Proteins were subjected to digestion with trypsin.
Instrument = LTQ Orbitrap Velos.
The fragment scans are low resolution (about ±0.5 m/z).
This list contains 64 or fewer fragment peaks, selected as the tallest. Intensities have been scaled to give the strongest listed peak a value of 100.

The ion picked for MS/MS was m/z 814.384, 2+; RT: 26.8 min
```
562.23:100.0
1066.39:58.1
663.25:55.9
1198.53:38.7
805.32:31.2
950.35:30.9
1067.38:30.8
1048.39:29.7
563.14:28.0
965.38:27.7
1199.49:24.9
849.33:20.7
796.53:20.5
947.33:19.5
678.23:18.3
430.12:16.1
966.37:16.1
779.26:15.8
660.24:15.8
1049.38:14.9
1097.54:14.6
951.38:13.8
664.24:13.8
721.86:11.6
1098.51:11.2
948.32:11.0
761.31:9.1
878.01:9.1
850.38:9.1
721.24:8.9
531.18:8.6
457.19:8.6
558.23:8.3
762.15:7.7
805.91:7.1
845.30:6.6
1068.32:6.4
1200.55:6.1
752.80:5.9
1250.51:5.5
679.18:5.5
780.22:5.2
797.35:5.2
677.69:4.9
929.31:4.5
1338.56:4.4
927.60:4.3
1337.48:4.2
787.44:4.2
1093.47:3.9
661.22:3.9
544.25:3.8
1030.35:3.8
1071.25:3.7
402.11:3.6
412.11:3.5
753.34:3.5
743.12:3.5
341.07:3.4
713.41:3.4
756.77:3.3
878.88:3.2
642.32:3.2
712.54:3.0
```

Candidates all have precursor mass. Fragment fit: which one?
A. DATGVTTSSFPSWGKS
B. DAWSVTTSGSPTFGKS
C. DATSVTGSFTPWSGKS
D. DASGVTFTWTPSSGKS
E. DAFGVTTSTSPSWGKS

Best fit: D
Count of matched b and y ions: 6 for A, 7 for B, 6 for C, 18 for D and 7 for E.

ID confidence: 0.99
Fragment assignments: 402.11 a5; 412.11 b5-H2O; 430.12 b5; 531.18 b6; 544.25 y6-H2O; 562.23 y6; 563.14 y6 13C; 660.24 b7-H2O; 663.25 y7; 664.24 y7 13C; 677.69 y13(2+); 678.23 b7; 679.18 b7 13C; 721.24 y14(2+); 756.77 y15(2+); 761.31 b8-H2O; 779.26 b8; 780.22 b8 13C; 805.32 prec-H2O(2+); 849.33 y8; 850.38 y8 13C; 947.33 b9-H2O; 948.32 b9-H2O 13C; 950.35 y9; 951.38 y9 13C; 965.38 b9; 966.37 b9 13C; 1048.39 b10-H2O; 1049.38 b10-H2O 13C; 1066.39 b10; 1067.38 b10 13C; 1097.54 y10; 1098.51 y10 13C; 1198.53 y11; 1199.49 y11 13C; 1250.51 b12; 1337.48 b13; 1338.56 b13 13C